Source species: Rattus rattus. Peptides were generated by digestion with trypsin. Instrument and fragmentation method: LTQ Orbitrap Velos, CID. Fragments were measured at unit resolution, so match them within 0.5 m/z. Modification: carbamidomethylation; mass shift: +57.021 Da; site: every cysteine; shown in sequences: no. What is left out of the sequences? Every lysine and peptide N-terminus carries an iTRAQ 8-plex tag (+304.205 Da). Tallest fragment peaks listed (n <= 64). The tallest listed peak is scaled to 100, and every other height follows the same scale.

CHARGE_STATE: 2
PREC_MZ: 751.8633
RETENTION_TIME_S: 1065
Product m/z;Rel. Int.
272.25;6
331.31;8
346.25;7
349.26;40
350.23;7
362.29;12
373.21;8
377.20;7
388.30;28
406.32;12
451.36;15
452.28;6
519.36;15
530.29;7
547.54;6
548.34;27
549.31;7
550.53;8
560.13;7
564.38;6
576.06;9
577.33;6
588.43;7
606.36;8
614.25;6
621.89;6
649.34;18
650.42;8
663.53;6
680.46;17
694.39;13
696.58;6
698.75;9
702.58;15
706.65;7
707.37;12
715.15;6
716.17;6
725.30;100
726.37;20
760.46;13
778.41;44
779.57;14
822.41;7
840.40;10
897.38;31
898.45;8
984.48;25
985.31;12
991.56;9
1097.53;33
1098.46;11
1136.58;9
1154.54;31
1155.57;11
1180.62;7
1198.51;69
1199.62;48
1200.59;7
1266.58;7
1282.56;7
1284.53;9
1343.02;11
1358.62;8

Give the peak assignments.
y3 +SSR 349.26; y7 725.30; y8 +D 840.40; y9 +G 897.38; y10 +S 984.48; y11 +L 1097.53; b1 +T 406.32; b2 +L 519.36; b3 +S 606.36; b4 +G 663.53; b5 +D 778.41; b9 1154.54; y3-18 331.31; y7-18 707.37; y8-18 822.41; b3-18 588.43; b5-18 760.46; b9-18 1136.58; y3 13C 350.23; y7 13C 726.37; b5 13C 779.57; y9 13C 898.45; y10 13C 985.31; y11 13C 1098.46; b9 13C 1155.57

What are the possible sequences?
1) TLSGDSSSDSSR | 0.99

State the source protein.
[histone H3]-dimethyl-L-lysine(36) demethylase (Kdm2a, A6HYX1, Rattus norvegicus), residues 420 to 431.

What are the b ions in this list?
b1, b2, b3, b4, b5 and b9.

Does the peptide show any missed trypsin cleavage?
None were missed.